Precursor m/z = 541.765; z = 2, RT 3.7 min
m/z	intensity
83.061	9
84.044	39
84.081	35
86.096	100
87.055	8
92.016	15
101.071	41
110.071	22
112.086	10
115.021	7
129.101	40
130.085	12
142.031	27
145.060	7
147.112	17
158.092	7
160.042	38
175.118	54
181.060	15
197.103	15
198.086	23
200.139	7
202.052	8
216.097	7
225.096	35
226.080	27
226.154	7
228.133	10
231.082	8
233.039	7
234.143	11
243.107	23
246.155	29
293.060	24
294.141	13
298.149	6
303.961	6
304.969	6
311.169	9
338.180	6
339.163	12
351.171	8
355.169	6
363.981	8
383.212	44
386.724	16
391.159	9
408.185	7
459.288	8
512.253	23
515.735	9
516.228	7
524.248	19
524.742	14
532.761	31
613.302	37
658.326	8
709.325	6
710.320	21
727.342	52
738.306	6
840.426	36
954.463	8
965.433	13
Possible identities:
1) QNLNTEHAR, very high
PTMs: none | Source protein: HTH luxR-type domain-containing protein (NITMOv2_3419, A0A0K2GFT1) | Protein's organism: Nitrospira moscoviensis
Fragment annotation:
83.061	9	?
84.044	39	immonium E-H2O
84.081	35	?
86.096	100	immonium L/I
87.055	8	immonium N
92.016	15	?
101.071	41	a1
110.071	22	immonium H
112.086	10	immonium R-NH3
115.021	7	?
129.101	40	?
130.085	12	?
142.031	27	?
145.060	7	?
147.112	17	?
158.092	7	y1-NH3
160.042	38	?
175.118	54	y1
181.060	15	?
197.103	15	?
198.086	23	NT-H2O internal
200.139	7	NL-CO internal
202.052	8	?
216.097	7	NT internal
225.096	35	b2-H2O
226.080	27	b2-NH3
226.154	7	?
228.133	10	NL internal
231.082	8	?
233.039	7	?
234.143	11	?
243.107	23	b2
246.155	29	y2
293.060	24	?
294.141	13	?
298.149	6	y5-H2O^2+
303.961	6	?
304.969	6	?
311.169	9	?
338.180	6	b3-H2O
339.163	12	b3-NH3
351.171	8	?
355.169	6	y6-H2O^2+
363.981	8	?
383.212	44	y3
386.724	16	?
391.159	9	?
408.185	7	?
459.288	8	?
512.253	23	y4
515.735	9	?
516.228	7	?
524.248	19	?
524.742	14	?
532.761	31	prec-H2O^2+
613.302	37	y5
658.326	8	?
709.325	6	?
710.320	21	y6-NH3
727.342	52	y6
738.306	6	?
840.426	36	y7
954.463	8	y8
965.433	13	?

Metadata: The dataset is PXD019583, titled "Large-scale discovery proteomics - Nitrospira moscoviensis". The sample comes from Nitrospira moscoviensis. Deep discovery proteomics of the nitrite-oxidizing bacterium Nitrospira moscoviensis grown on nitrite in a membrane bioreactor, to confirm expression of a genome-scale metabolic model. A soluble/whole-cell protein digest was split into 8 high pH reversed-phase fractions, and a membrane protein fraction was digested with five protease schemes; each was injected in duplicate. Sample conditions: run type: fraction series; strain: M-1; genome: NZ_CP011801.1; material: cells; medium: NOB mineral salts medium with nitrite; setting: membrane bioreactor, steady state; extract: soluble protein fraction, high pH reversed-phase fractionated; fraction: high pH fraction 1. The proteins had been digested by trypsin. The experiment used Q Exactive as its mass spectrometer.